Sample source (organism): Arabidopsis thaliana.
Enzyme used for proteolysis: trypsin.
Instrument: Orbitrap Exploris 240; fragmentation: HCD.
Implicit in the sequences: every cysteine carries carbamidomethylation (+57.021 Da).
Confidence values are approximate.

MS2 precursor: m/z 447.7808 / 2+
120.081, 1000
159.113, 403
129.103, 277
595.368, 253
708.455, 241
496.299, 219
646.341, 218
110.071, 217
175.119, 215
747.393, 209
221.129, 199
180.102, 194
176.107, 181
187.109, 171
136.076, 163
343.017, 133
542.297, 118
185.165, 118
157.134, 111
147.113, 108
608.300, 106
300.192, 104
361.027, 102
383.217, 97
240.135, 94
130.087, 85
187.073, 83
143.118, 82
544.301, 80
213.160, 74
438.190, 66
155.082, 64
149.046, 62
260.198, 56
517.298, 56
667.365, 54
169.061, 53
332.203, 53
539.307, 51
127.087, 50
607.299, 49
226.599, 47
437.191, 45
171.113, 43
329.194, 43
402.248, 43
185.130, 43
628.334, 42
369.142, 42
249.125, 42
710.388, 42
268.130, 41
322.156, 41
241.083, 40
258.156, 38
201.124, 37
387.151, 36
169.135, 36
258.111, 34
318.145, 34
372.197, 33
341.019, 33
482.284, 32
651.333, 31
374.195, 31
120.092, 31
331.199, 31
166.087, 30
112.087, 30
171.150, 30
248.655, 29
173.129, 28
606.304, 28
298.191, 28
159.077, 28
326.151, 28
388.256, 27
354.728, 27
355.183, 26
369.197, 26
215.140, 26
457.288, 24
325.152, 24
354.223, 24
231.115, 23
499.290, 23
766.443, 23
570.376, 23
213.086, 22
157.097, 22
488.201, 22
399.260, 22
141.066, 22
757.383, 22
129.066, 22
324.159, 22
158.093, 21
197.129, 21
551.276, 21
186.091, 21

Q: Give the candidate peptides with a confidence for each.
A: SVIVIAHR
Assignment confidence: very likely

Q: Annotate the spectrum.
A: {"110.071": "Imm-H", "112.087": "Imm-R-NH3", "158.093": "y1-NH3", "159.113": "a2", "175.119": "y1", "187.109": "b2", "240.135": "y4-NH3++", "248.655": "y4++", "298.191": "y5++", "300.192": "b3", "354.728": "y6++", "383.217": "y3", "399.260": "b4", "496.299": "y4", "595.368": "y5", "708.455": "y6"}
Likely interfering peptide: FTEEQLK, 2+, precursor 447.73. Ions: y1 147.113, b2 249.125, y2 260.198, y3 388.256, y4 517.298, y5 646.341, y6 747.393